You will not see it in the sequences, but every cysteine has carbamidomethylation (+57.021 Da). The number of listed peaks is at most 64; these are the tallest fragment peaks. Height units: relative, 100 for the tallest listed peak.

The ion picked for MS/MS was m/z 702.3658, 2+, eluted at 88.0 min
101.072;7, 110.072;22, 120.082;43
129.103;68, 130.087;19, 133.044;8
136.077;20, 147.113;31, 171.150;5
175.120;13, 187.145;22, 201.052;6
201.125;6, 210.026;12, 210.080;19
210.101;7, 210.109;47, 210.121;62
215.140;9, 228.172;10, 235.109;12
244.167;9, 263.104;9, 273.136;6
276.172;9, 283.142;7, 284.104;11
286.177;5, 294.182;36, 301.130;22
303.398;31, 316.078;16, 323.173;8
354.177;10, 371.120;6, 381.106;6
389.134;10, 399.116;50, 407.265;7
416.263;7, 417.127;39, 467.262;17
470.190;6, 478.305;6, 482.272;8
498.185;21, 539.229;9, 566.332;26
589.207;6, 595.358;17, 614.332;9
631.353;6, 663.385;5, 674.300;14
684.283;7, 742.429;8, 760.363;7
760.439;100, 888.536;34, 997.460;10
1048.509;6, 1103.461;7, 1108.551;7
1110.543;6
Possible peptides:
#1 [Formyl]-DGDTVKPGQALFK - good, 90%
Formula: C62H98N16O21
Theoretical neutral mass: 1402.7092 Da
Intensity explained: 52%
Backbone bonds with an ion: 10 of 12
From protein: Dihydrolipoyllysine-residue succinyltransferase component of 2-oxoglutarate dehydrogenase complex, mitochondrial (Dlst, Q9VGQ1)
Position in protein: 136-148
Assignments:
ion	m/z
imm Q	101.072
imm F	120.082
y1-H2O	129.103
y1-NH3	130.087
y1	147.113
b2	201.052
y2-H2O	276.172
int(PGQ)	283.142
y2	294.182
b3	316.078
int(PGQA)	354.177
a4	389.134
b4-H2O	399.116
y3	407.265
b4	417.127
int(PGQAL)	467.262
y4	478.305
b5-H2O	498.185
int(PGQALF)	614.332
y6	663.385
y7	760.439
y8	888.536
b10	997.460
b11	1110.543

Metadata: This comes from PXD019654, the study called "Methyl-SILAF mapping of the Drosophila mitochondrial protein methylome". The origin of the sample is Drosophila melanogaster. Proteolysis was carried out with trypsin. Fragment ions were generated by HCD.